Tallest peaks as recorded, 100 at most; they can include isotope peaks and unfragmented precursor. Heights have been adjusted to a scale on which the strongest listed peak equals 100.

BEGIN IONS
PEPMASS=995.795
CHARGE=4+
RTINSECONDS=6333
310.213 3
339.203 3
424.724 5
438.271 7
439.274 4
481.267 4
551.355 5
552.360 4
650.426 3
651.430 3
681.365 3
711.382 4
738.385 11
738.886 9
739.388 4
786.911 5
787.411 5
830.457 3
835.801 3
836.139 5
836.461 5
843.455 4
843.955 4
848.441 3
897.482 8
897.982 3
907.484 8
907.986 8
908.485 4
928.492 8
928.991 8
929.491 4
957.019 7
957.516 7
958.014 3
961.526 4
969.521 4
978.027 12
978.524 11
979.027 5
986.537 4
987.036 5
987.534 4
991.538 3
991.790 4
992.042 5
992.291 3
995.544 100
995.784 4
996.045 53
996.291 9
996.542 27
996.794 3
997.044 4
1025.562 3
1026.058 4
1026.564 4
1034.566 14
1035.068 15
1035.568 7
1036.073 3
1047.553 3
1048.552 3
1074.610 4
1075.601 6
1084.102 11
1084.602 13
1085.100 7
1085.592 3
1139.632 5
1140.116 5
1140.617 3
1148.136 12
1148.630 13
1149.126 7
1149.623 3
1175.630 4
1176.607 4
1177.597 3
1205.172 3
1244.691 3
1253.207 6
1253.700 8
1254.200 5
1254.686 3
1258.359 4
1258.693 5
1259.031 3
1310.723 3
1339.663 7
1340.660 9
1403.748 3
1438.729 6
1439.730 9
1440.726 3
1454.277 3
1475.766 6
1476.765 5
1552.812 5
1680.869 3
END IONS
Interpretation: HAFEIIHLLTGENPLQVLVNAIINSGPREDSTRIGR
Chance of being right: 0.99
Modified residues: none
Elemental formula: C175H287N53O53
Intensity explained: 51%
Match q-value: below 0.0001
Taxon: Mus musculus
Measured neutral mass: 3979.151 Da
Peak identities:
- 928.492: y17 2+
- 978.027: y18 2+
- 1034.566: y19 2+
- 1084.102: y20 2+
- 1148.136: y21 2+
- 1253.207: y23 2+
- 835.801: y23 3+
- 969.521: y27 3+
- 711.382: b6
- 848.441: b7
- 424.724: b7 2+
- 961.526: b8
- 481.267: b8 2+
- 1074.610: b9
- 681.365: b12 2+
- 1475.766: b13
- 738.385: b13 2+
- 786.911: b14 2+
- 843.455: b15 2+
- 907.484: b16 2+
- 957.019: b17 2+
- 1025.562: y19-H2O 2+
- 1244.691: y23-NH3 2+
- 991.538: precursor-NH3 4+
- 339.203: PLQ internal
- 438.271: PLQV internal
- 551.355: PLQVL internal
- 650.426: PLQVLV internal
- 439.274: PLQV internal M+1
- 738.886: b13 2+ M+1
- 739.388: b13 2+ M+2
- 787.411: b14 2+ M+1
- 836.139: y23 3+ M+1
- 843.955: b15 2+ M+1
- 907.986: b16 2+ M+1
- 908.485: b16 2+ M+2
- 928.991: y17 2+ M+1
- 929.491: y17 2+ M+2
- 957.516: b17 2+ M+1
- 958.014: b17 2+ M+2
- 978.524: y18 2+ M+1
- 979.027: y18 2+ M+2
- 991.790: precursor-NH3 4+ M+1
- 992.042: precursor-NH3 4+ M+2
- 992.291: precursor-NH3 4+ M+3
- 1026.058: y19-H2O 2+ M+1
- 1026.564: y19-H2O 2+ M+2
- 1035.068: y19 2+ M+1
- 1035.568: y19 2+ M+2
- 1036.073: y19 2+ M+3
- 1084.602: y20 2+ M+1
- 1085.100: y20 2+ M+2
- 1085.592: y20 2+ M+3
- 1148.630: y21 2+ M+1
- 1149.126: y21 2+ M+2
- 1149.623: y21 2+ M+3
- 1253.700: y23 2+ M+1
- 1254.200: y23 2+ M+2
- 1476.765: b13 M+1

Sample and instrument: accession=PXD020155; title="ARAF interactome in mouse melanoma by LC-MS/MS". Species: Mus musculus. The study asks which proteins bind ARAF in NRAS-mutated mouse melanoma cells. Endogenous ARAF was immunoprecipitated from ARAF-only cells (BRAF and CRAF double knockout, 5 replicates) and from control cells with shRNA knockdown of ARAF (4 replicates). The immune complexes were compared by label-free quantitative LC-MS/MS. Experimental condition: strain: NRAS-mutated mouse melanoma cells; material: cultured melanoma cells; medium: HAM F-12 with 10% fetal bovine serum; extract: anti-ARAF immunoprecipitation, on-bead tryptic digest. Digestion: trypsin. The mass spectrometer used was Q Exactive HF-X, with HCD as the fragmentation method.